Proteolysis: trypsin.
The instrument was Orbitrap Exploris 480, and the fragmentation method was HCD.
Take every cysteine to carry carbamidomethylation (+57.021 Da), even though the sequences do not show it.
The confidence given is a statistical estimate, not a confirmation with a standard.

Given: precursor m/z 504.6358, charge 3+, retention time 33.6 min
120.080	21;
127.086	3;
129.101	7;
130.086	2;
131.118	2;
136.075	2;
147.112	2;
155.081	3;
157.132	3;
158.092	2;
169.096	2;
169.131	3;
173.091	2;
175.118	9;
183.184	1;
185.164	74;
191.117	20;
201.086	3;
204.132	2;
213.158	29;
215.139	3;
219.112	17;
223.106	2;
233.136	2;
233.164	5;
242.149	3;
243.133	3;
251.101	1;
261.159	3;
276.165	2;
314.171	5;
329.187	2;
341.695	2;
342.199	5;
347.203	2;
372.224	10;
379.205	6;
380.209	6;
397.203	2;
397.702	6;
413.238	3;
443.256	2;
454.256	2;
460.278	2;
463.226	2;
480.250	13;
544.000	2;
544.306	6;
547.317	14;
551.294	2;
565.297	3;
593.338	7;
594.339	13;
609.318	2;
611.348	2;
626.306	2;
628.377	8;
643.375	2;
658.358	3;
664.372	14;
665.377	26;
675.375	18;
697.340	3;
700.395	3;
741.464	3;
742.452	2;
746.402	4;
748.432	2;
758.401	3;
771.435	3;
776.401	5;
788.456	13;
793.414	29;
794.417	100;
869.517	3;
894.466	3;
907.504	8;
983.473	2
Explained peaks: y1+ 147.112; y2+ 204.132; y4+ 372.224; y5+ 443.256; y6+ 544.306; y7+ 643.375; y8+ 700.395; y9+ 771.435; y13++ 594.339; b6+ 628.377; b7+ 741.464; b9+ 869.517; y1-H2O+ 129.101; y1-NH3+ 130.086; y8-H2O++ 341.695; b6-NH3+ 611.348; immonium F 120.080
Top candidate: KPVVGFIAGVTAPAGK
Confidence: probable, 90%
Other candidates: none
Modifications: none
Molecular formula: C71H118N18O18
Precursor mass error: -1.0 ppm
Explained intensity: 15%
Cleavages seen: 10 of 15
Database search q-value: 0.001
Precursor neutral mass: 1510.886 Da
Stretches of unproven order: K1-V3, V4-F6, P13-A14
Probable co-eluting peptide: VIEAITGFR, charge 2, m/z 503.29; its peaks: y1+ 175.118; b2+ 213.158; b3+ 342.199; y3+ 379.205; b4+ 413.238; y4+ 480.250; y5+ 593.338; y6+ 664.372; y7+ 793.414